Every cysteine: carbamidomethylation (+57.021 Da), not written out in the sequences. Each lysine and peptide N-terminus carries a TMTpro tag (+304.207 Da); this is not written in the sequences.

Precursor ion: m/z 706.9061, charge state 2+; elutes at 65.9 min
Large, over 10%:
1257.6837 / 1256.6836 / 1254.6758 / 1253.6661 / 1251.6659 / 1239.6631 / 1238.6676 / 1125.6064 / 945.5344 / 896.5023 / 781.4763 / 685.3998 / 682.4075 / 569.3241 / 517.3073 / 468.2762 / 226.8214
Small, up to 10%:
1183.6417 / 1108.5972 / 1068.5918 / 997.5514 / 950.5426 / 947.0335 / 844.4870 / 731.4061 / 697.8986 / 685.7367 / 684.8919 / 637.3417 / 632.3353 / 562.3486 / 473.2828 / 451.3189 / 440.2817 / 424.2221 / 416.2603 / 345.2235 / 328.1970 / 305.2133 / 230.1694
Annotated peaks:
517.3073,y5+
896.5023,b5+
945.5344,y9+
682.4075,b3+
468.2762,b1+
781.4763,b4+
1125.6064,b8+
569.3241,b2+
328.1970,y3-NH3+
697.8986,prec-H2O++
305.2133,cleaved tag
632.3353,y6+
844.4870,y8+
440.2817,a1+
731.4061,y7+
997.5514,b6+
416.2603,y4+
1068.5918,b7+
345.2235,y3+
Possible peptides:
#1 YTLVDTAGLR, probability 0.99
Modifications: only the fixed ones
Calculated monoisotopic mass: 1411.7996 Da
Error: -1.4 ppm
Intensity explained: 40%
Bonds covered: 8 of 9
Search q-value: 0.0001
Protein: GTPase Der (engA, Q6MLR3)
Protein's organism: Bdellovibrio bacteriovorus

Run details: Taxon: Bdellovibrio bacteriovorus HD100. Experimental condition: strain: HD100 and K-12 MG1655; material: cell pellet; genotype: wild type; medium: Ca/HEPES buffer. The enzyme used for digestion was trypsin. The instrument in this experiment was Orbitrap Fusion Lumos.